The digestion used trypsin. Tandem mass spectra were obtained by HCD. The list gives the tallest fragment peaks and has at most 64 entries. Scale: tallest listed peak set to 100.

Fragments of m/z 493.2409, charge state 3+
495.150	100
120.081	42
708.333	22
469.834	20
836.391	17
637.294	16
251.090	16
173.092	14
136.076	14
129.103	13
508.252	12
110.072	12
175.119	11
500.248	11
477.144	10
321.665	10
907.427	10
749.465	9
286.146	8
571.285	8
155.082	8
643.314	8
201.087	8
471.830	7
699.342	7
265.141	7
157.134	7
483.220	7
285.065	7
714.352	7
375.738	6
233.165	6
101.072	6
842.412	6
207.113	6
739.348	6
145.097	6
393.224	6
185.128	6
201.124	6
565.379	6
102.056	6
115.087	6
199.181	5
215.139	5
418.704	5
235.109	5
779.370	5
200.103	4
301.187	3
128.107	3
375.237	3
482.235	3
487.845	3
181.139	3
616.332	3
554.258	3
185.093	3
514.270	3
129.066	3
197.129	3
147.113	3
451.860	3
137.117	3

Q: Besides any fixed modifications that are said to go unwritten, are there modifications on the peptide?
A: The answer is yes: deamidation on N13.

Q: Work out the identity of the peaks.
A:
175.119  y1 +R
393.224  y3 +AF
508.252  y4 +N(deam)
637.294  y5 +E
708.333  y6 +A
779.370  y7 +A
836.391  y8 +G
418.704  y8++
907.427  y9 +A
173.092  b2 +TA
500.248  b6
571.285  b7 +A
699.342  b9 +AG
155.082  b2-H2O
482.235  b6-H2O
483.220  b6-NH3
554.258  b7-NH3
145.097  a2
200.103  int(AAG)
102.056  Imm-E
120.081  Imm-F

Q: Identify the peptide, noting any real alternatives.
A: TAAANAAAGAAEN(deam)AFR
ID confidence: 0.99
Close rivals: none

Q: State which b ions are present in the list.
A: b2, b6, b7 and b9.

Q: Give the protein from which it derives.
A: Secretory carrier-associated membrane protein 3 (SCAMP3, O14828), residues 330 to 345.